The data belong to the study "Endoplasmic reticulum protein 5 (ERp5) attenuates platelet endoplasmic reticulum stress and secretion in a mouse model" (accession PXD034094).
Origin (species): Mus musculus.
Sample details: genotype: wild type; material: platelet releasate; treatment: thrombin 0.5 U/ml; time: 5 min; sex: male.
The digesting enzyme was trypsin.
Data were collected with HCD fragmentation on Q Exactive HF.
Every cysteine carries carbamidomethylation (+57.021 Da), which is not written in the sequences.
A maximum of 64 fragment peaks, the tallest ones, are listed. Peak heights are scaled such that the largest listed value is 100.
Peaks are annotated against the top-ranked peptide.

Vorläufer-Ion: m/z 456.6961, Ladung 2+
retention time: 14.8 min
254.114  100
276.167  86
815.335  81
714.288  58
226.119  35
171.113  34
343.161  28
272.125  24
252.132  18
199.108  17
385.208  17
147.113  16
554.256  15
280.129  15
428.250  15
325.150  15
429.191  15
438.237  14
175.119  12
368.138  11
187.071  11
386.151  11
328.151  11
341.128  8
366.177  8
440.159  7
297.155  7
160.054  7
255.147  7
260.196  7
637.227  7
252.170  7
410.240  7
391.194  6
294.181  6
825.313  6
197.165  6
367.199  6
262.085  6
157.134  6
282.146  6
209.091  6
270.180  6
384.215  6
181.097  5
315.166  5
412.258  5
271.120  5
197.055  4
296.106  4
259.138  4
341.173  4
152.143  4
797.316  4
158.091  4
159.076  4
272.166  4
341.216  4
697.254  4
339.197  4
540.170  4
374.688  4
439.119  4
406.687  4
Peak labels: [(175.119, "y1"), (276.167, "y2"), (391.194, "y3"), (554.256, "y4"), (714.288, "y5"), (815.335, "y6"), (199.108, "b2"), (637.227, "b5"), (158.091, "y1-NH3"), (259.138, "y2-NH3"), (697.254, "y5-NH3"), (181.097, "b2-H2O"), (341.128, "b3-H2O"), (171.113, "a2")]
First choice: PTCYDTR
Estimated confidence: confident, 99%
Mods: only the fixed ones
Molecular formula: C37H57N11O14S
Theoretical neutral mass: 911.3807 Da
Bonds covered: 6 of 6
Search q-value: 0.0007
Source protein: Vitamin D-binding protein (Gc, P21614)
Position in protein: 81-87
Species: Mus musculus